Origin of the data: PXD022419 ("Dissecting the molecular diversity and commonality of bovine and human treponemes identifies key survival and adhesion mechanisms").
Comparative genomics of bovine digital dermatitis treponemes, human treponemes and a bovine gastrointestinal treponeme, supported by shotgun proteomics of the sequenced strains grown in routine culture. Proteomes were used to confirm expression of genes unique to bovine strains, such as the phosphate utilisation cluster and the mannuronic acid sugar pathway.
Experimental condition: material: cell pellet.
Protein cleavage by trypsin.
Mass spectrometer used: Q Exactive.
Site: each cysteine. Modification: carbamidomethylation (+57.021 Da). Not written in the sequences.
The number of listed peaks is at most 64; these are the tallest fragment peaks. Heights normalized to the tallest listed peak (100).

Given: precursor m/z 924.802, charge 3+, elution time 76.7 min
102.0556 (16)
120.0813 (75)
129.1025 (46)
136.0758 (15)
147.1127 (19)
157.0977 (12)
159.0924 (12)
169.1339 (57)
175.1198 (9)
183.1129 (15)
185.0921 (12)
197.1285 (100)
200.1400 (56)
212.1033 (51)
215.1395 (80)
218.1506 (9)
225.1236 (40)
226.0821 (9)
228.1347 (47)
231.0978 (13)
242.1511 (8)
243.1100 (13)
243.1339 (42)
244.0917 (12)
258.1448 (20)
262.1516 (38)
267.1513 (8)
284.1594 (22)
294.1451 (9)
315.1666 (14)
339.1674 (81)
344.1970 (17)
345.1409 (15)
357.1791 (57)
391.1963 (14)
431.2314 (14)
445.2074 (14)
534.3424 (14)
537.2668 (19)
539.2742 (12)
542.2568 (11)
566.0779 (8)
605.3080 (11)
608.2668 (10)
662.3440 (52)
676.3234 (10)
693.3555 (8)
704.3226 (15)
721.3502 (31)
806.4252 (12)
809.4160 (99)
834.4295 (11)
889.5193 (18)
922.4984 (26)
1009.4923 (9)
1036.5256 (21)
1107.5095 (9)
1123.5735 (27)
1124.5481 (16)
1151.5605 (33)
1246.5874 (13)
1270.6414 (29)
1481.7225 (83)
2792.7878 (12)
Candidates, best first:
* SDKNYIITENLPNFSNLFGTIESR | 99%
Modifications: none
Monoisotopic mass: 2771.3766 Da
Cleavages seen: 14 of 23
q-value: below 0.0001
Measured neutral mass: 2771.384 Da
Residues whose order the peaks leave open: S1-N4, T8-L11, P12-N13, G19-I21
Annotation: imm. E = 102.06, imm. F = 120.08, imm. Y = 136.08, y1 = 175.12, y2 = 262.15, internal-SNL = 315.17, internal-ENL-H2O = 339.17, internal-TEN = 345.14, internal-ENL = 357.18, y3 = 391.20, b4 = 445.21, b5 = 608.27, y6 = 662.34, a6 = 693.36, b6-NH3 = 704.32, b6 = 721.35, y7 = 809.42, b7 = 834.43, y8 = 922.50, y9 = 1036.53, y10 = 1123.57, y11 = 1270.64, y13 = 1481.72